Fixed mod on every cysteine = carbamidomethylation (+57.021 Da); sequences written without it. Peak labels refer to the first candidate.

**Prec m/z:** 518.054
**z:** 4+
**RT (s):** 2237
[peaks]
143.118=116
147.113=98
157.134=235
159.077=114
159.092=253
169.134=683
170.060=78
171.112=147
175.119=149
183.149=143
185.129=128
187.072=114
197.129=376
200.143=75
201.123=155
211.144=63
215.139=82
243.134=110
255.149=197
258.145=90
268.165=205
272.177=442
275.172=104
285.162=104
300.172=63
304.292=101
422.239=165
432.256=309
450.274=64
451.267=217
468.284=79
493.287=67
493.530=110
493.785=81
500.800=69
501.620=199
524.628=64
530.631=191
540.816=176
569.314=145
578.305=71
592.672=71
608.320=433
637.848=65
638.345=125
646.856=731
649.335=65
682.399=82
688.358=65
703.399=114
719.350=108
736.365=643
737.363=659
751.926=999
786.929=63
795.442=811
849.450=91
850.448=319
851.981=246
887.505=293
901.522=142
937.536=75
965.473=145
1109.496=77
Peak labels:
ion	m/z
y1 +R	175.119
y4 +SVA	432.256
y5 +H	569.314
y5++	285.162
y6 +L	682.399
y9++ +REL	540.816
y11++ +PD	646.856
y12++ +L	703.399
y13++ +P	751.926
y13+++	501.620
y14++ +S	795.442
y14+++	530.631
y15++ +L	851.981
y16++ +A	887.505
y18++++ +PV	493.287
b2 +VP	197.129
y11-NH3++	638.345
y14-NH3++	786.929
a2	169.134
int VA-CO	143.118
int AL-CO	157.134
int VA	171.112
int PL-CO	183.149
int AL	185.129
int LS	201.123
int PL	211.144
int EL-CO	215.139
int EL	243.134
int SVA	258.145
int PVA	268.165
int LLHS	451.267
int PVALS	468.284
Putative IDs:
1. VPVALSPLPDRELLHSVAR - almost certain
Modifications: none | Formula: C93H157N27O26 | Monoisotopic mass: 2068.1793 Da | Bonds covered: 13 of 18 | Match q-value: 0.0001 | Protein match: Putative TCP-1 chaperonin (TGGT1_318410, A0A125YLR7) | Location: 137-155 | Organism: Toxoplasma gondii | Neutral mass: 2068.187 Da | Order taken from the database: P9-D10, R11-L13, S16-A18
Likely interfering peptide: ADIEWFQK [z=2] - y1 147.113, b2 187.072, y2 275.172, y3 422.239, y4 608.320, y5 737.363, y6 850.448, y7 965.473

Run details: Taxon: Toxoplasma gondii GT1. Experimental condition: material: tachyzoites. For digestion, trypsin was used. Recorded on Q Exactive.